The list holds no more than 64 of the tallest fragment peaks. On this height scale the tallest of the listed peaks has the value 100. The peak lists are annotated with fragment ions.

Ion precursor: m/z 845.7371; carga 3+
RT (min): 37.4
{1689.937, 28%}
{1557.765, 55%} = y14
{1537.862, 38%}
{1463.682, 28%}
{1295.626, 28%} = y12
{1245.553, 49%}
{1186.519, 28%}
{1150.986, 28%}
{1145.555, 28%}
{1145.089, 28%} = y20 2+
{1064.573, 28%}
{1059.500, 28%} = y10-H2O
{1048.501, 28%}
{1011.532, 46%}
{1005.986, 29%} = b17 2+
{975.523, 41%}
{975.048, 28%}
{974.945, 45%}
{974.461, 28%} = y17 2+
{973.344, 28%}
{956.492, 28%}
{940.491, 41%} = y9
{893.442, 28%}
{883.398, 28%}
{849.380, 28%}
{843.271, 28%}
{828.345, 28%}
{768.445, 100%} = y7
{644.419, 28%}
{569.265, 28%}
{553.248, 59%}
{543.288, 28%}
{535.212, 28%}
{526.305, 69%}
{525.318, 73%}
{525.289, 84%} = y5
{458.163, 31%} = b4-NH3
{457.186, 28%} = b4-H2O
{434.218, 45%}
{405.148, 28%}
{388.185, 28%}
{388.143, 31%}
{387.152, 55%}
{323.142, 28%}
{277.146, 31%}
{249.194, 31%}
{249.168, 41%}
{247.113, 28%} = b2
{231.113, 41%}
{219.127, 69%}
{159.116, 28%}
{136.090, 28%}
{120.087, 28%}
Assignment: M[+15.9949]VNNIYLNFDAFHGDKDHGGVR
Probability correct: 0.90
Calculated monoisotopic mass: 2534.1761 Da
Matched intensity: 26%
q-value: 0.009
Neutral mass: 2534.189 Da
Residues whose order the peaks leave open: M1-V2, N3-I5, Y6-N8, F9-D10, A11-H13, G14-D15, K16-D17, H18-R22

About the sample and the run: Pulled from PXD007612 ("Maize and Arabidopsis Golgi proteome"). Species listed for the study: Arabidopsis thaliana and Zea mays. For digestion, trypsin was used. Which instrument? TripleTOF 5600.